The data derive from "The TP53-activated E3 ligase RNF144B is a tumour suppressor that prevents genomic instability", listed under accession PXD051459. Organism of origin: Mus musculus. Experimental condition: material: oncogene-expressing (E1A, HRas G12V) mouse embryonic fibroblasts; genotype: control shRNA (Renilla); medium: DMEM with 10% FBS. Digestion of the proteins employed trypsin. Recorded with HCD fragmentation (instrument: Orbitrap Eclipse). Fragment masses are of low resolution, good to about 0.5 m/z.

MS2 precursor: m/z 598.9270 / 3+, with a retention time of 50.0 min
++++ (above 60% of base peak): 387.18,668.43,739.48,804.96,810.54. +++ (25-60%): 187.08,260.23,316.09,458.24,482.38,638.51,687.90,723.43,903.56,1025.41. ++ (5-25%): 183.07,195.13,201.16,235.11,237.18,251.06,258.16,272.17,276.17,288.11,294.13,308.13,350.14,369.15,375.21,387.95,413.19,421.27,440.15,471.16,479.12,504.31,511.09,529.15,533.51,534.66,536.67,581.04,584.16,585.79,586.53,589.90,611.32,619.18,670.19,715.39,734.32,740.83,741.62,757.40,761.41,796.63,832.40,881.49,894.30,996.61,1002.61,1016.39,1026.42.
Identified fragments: {"y2 +IK": 260.23, "y3 +D": 375.21, "y4 +E": 504.31, "y5 +D": 619.18, "y6 +D": 734.32, "y7 +C(cam)": 894.30, "y8 +M": 1025.41, "y10^2 +HI": 638.51, "y11^2 +V": 687.90, "y12^2 +A": 723.43, "y13^2 +Y": 804.96, "b2 +GE": 187.08, "b3 +Y": 350.14, "b4 +A": 421.27, "y8 isotope": 1026.42}
Putative peptide: GEYAVHIMC(cam)DDEDIK [99%]
Modified residues: carbamidomethylation on C9
Calculated monoisotopic mass: 1793.7600 Da
Error: -0.5 ppm
Bonds covered: 11 of 14
Organism: Mus musculus
Neutral mass: 1793.759 Da